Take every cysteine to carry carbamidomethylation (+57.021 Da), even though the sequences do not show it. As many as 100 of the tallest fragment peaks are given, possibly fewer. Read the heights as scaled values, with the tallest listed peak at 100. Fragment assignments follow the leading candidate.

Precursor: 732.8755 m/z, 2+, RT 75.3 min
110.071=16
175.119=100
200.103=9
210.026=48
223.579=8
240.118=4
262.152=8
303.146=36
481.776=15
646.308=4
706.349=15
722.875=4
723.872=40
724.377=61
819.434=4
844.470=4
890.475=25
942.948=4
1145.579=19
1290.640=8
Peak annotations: y1 +R = 175.119, y6 = 646.308, y11 = 1145.579, b6 = 706.349, b7 +I = 819.434, b8 +A = 890.475, b12 = 1290.640, b2-NH3 = 303.146, precursor-H2O^2 = 723.872, precursor-H2O^2 isotope = 724.377
Suggested sequence: YRESLGIAPSSER, 90%
Modified residues: none
Monoisotopic mass: 1463.7369 Da
Precursor mass error: -0.3 ppm
Explained intensity: 72%
Bonds covered: 5 of 12
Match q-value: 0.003
Species: Pseudomonas putida
Residues the ladder does not order: Y1-R2, E3-G6, P9-E12

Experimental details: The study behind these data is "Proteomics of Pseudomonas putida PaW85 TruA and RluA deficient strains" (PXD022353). The material is from Pseudomonas putida KT2440. Experimental condition: strain: PaW85 (KT2440 isogenic); material: whole cells; genotype: truA deletion; medium: M9 glucose + casamino acids; time: mid-log phase. Proteins were digested with trypsin. Data acquired on LTQ Orbitrap XL.